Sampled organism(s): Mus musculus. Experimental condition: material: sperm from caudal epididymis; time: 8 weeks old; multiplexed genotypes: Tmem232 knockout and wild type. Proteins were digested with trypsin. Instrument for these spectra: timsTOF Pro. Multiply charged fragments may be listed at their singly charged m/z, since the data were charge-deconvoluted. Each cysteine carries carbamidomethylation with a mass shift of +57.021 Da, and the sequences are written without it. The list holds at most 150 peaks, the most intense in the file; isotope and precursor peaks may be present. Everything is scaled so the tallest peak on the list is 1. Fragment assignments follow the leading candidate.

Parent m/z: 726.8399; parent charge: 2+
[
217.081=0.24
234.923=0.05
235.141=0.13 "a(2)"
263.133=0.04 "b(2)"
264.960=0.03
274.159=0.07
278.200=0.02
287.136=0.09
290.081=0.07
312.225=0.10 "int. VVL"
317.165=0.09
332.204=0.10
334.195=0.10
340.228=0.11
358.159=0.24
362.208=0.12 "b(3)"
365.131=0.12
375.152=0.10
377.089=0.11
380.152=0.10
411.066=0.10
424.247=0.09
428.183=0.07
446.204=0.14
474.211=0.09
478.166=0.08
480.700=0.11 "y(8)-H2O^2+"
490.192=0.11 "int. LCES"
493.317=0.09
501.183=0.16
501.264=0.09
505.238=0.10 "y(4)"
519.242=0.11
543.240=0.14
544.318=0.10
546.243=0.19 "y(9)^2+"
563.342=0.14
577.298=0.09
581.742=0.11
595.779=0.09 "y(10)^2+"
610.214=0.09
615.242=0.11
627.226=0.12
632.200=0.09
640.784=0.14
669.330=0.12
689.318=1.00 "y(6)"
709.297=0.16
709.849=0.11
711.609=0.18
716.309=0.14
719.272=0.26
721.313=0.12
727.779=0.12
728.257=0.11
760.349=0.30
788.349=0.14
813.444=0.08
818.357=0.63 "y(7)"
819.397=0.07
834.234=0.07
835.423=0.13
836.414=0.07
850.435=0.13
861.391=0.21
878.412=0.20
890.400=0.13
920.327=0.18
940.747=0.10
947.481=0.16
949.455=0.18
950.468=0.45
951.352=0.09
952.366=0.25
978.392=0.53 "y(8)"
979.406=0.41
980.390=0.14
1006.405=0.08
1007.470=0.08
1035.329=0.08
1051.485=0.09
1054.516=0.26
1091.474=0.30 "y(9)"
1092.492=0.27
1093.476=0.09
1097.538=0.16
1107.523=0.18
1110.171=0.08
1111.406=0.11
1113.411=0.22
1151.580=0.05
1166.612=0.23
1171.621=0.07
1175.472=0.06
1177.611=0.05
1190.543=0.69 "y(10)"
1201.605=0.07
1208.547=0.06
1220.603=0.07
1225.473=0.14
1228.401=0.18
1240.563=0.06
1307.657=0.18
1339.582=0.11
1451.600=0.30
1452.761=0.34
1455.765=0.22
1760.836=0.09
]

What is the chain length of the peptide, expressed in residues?
It contains 12 residues.

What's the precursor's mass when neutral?
First m/z − 1.00728, then × 2: 1451.665 Da.

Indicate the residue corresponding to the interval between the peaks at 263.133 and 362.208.
A residue mass of 99.068, that of valine (V), matches the observed gap of 99.075.

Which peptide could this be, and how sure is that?
YVVLCESPQDSR
Match confidence: secure, 99%

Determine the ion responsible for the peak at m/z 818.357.
Identity of m/z 818.357: y(7) - the last 7 residues (ESPQDSR), charge 1+.

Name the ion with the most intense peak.
m/z 689.318 = y(6); the last 6 residues (SPQDSR), charge 1+.

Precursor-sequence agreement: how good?
Calculated m/z: 726.8430; error: -4.3 ppm.

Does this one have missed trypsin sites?
Missed cleavages: none.